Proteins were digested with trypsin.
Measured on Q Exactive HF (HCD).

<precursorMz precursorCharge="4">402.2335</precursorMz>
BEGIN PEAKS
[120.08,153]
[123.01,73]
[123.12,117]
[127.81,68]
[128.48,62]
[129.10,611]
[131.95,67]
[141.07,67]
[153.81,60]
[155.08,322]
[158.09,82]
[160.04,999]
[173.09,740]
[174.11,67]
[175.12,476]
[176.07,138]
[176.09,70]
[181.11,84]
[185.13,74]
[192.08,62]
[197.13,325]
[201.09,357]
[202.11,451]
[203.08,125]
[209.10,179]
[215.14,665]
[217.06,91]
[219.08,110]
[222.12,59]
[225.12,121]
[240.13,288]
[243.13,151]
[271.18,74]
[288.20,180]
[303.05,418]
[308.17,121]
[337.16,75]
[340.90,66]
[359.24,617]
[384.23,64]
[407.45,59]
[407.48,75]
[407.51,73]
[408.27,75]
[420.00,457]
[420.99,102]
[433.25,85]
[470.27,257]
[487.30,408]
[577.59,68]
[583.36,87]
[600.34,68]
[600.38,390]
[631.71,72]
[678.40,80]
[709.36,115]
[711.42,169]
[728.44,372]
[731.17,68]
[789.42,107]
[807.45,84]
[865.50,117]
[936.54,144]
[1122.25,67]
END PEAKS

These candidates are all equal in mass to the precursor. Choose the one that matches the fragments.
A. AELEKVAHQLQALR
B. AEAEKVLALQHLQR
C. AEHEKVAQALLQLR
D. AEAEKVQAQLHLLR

The answer is A. b and y ions matched: 10 for A, 4 for B, 3 for C and 3 for D.

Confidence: 0.99
Labelled peaks:
ion	m/z
a2	173.09
y3	359.24
y1	175.12
y4	487.30
y5	600.38
y6	728.44
b2	201.09
y4-NH3	470.27
y2	288.20
y6-NH3	711.42
y8	936.54
VAH internal	308.17
y7	865.50
y5-NH3	583.36
y7++	433.25
y1-NH3	158.09
AHQ internal	337.16
y2-NH3	271.18